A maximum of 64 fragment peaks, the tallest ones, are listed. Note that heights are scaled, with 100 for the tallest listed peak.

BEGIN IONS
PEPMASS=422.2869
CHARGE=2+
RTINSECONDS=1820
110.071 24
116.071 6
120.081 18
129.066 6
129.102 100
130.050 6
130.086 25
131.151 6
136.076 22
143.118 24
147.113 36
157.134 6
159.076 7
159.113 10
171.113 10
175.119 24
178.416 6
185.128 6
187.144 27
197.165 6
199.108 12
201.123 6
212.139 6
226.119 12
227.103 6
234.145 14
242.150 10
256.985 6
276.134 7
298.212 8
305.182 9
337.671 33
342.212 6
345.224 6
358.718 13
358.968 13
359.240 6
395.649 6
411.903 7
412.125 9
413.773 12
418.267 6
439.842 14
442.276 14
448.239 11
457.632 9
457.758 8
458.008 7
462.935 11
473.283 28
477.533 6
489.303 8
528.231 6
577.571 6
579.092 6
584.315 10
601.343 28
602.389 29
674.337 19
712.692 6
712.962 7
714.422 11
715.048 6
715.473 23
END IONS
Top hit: KLLALASK
Confidence: 99%
Modifications: none
Molecular formula: C39H74N10O10
Calculated monoisotopic mass: 842.5589 Da
Matched intensity: 31%
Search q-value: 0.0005
Protein match: Glycoside hydrolase family 63 protein (A0A0F7SUM5)
Location: 919-926
Species: Phaffia rhodozyma
Observed mass: 842.559 Da
Order taken from the database: none
Fragment matches: 129.102 [y1-H2O], 130.086 [y1-NH3], 147.113 [y1], 201.123 [y4-NH3++], 234.145 [y2], 305.182 [y3], 413.773 [p-NH3++], 418.267 [y4], 489.303 [y5], 602.389 [y6], 715.473 [y7]

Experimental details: The specimen is from Phaffia rhodozyma. Sample conditions: strain: CBS 6938; material: cells; time: 12 h culture; extract: K-ε-GG ubiquitin remnant peptide enrichment. The digestion used trypsin. Measured on Q Exactive HF-X (HCD).